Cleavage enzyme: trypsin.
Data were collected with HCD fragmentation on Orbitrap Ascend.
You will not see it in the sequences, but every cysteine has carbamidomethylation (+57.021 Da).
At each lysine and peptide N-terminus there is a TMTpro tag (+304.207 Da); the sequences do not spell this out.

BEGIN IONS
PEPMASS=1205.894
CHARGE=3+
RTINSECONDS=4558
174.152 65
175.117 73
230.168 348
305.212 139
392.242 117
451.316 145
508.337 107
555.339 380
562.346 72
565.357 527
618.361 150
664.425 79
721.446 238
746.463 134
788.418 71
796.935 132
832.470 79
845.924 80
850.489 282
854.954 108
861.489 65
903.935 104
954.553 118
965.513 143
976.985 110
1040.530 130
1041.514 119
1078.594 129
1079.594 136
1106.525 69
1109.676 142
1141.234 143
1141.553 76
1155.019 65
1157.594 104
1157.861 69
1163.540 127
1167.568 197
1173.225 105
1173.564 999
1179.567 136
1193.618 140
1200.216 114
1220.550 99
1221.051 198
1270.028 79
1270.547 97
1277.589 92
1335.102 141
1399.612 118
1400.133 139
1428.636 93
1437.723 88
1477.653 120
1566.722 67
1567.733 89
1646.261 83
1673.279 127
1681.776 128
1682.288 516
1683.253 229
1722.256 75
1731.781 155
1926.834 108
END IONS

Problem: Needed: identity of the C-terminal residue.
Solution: Residue: lysine (K).

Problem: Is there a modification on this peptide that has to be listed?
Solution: Modified: yes (phosphorylation on S7).

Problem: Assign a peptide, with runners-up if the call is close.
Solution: SLGKDGS(ph)LEDDEDEEDDLDEGVGGK
Confidence: 99%
Other candidates: none

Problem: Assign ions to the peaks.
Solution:
565.36: y3
555.34: b5 2+
850.49: y6
721.45: y5
1221.05: b17-H3PO4 2+ M+1
618.36: b7-H3PO4 2+
451.32: y1
965.51: y7
1109.68: b5
1193.62: y9
305.21: intact tag
1079.59: y8 M+1
796.94: b10-H3PO4 2+
1078.59: y8
392.24: b1
1200.22: precursor-NH3 3+
508.34: y2
1173.23: precursor-H3PO4 3+
1220.55: b17-H3PO4 2+
1567.73: y12 M+1
845.92: b10 2+
664.43: y4
832.47: y6-H2O
562.35: b3
788.42: b9 2+
1566.72: y12

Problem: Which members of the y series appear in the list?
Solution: y1, y2, y3, y4, y5, y6, y7, y8, y9 and y12.

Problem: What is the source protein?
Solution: General transcription factor 3C polypeptide 1 (GTF3C1, Q12789, Homo sapiens), residues 1605 to 1629.

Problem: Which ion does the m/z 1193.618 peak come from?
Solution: m/z 1193.618 = y9; the last 9 residues (DLDEGVGGK), charge 1+.

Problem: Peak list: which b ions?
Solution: b1, b3, b5, b9 and b10.